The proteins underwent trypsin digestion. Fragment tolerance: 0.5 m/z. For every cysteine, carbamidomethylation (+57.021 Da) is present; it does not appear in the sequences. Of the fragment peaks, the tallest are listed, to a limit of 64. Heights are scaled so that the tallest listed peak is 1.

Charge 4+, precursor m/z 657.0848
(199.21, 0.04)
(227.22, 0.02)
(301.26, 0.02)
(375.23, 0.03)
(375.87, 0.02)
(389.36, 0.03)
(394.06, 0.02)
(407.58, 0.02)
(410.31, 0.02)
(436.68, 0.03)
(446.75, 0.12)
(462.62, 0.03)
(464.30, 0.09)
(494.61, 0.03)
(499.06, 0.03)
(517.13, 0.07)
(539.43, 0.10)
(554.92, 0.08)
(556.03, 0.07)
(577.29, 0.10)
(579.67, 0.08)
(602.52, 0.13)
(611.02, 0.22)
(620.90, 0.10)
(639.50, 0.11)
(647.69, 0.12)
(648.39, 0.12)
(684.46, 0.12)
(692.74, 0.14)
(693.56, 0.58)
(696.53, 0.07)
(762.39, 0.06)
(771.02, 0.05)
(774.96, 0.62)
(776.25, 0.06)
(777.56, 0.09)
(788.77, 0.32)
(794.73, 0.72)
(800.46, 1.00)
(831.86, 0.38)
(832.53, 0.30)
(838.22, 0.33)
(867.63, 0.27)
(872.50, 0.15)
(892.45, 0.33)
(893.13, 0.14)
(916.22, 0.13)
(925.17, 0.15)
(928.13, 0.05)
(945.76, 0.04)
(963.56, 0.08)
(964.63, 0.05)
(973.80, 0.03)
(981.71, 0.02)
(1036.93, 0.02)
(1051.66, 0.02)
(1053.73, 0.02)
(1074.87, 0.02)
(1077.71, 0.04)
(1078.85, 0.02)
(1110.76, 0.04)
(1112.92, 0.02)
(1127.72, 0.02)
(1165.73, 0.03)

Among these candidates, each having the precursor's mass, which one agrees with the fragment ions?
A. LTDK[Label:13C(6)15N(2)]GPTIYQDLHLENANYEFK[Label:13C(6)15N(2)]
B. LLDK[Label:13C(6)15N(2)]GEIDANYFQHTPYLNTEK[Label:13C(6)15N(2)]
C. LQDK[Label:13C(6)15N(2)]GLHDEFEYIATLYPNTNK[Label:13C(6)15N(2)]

LLDK[Label:13C(6)15N(2)]GEIDANYFQHTPYLNTEK[Label:13C(6)15N(2)], labeled B.

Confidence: 99%
Ions assigned:
800.46 y20 3+
774.96 y12 2+
693.56 y11 2+
831.86 y13 2+
892.45 b8
838.22 y21 3+
867.63 y14 2+
872.50 y7
925.17 y15 2+
684.46 y11-H2O 2+
446.75 b8 2+
620.90 b11 2+
539.43 b10 2+
777.56 b7
554.92 y13 3+
963.56 b9
964.63 b9 M+1
1077.71 b10
199.21 a2
436.68 y7 2+
389.36 b7 2+
499.06 y4
227.22 b2
1078.85 b10 M+1